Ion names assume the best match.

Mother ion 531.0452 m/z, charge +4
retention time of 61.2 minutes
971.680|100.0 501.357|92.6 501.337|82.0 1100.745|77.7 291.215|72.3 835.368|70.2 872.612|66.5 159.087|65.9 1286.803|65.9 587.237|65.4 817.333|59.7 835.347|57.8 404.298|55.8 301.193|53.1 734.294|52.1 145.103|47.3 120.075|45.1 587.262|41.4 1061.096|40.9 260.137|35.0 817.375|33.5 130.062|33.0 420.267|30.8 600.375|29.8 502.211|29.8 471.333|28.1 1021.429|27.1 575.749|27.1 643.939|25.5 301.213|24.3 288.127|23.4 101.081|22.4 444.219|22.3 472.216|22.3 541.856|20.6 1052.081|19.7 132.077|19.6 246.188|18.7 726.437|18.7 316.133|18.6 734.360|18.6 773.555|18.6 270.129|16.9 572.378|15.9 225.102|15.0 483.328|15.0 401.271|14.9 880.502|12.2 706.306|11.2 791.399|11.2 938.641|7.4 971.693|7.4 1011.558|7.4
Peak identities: 291.215: y1 | 404.298: y2 | 501.357: y3 | 773.555: y4 | 872.612: y5 | 971.680: y6 | 1100.745: y7 | 1286.803: y8 | 260.137: b1 | 472.216: b3 | 587.237: b4 | 835.368: b6 | 1021.429: b7 | 541.856: y7-18^2 | 817.333: b6-18 | 444.219: a3
Putative peptide: (+144.10)-DDPDFTWEVVK(+144.10)PLK(+144.10) (almost certain, 99%)
Calculated monoisotopic mass: 2120.1519 Da | Explained intensity: 46% | Bond coverage: 11 of 13 | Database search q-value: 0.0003

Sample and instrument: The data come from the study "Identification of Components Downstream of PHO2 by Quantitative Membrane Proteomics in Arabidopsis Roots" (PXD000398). The sample comes from Arabidopsis thaliana. Peptides were produced with trypsin as the protease. The measurements were made on TripleTOF 5600.